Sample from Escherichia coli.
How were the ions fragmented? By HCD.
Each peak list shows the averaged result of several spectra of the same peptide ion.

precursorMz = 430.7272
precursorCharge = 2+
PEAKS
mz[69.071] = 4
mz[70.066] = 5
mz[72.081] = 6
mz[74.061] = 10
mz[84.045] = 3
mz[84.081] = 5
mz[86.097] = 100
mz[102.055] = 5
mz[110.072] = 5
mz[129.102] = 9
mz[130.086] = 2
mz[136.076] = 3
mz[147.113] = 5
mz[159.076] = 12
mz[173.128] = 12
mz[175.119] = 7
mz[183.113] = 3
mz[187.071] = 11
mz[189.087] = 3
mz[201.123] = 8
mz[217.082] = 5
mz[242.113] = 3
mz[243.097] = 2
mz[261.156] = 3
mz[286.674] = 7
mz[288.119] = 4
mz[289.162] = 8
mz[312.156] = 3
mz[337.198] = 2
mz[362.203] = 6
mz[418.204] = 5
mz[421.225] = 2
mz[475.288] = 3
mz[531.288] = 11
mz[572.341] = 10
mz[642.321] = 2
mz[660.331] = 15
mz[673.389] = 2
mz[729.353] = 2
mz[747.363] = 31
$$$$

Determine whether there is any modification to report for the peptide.
None.

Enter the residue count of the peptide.
7 residues long.

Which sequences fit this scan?
  ISELENR 0.99

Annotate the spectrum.
imm. L/I 86.097; y6 747.363; y5 660.331; a2 173.128; y4 531.288; y2 289.162; b2 201.123; y1 175.119; y3 418.204; imm. E 102.055; internal SE 217.082; b2-H2O 183.113; internal SE-CO 189.087; b3-H2O 312.156; imm. E-H2O 84.045; y6-H2O 729.353; y5-H2O 642.321

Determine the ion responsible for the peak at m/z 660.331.
The ion y5 accounts for m/z 660.331: the last 5 residues (ELENR), charge 1+.

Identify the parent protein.
Ubiquinone biosynthesis accessory factor UbiK (ubiK, Q46868), residues 73 to 79.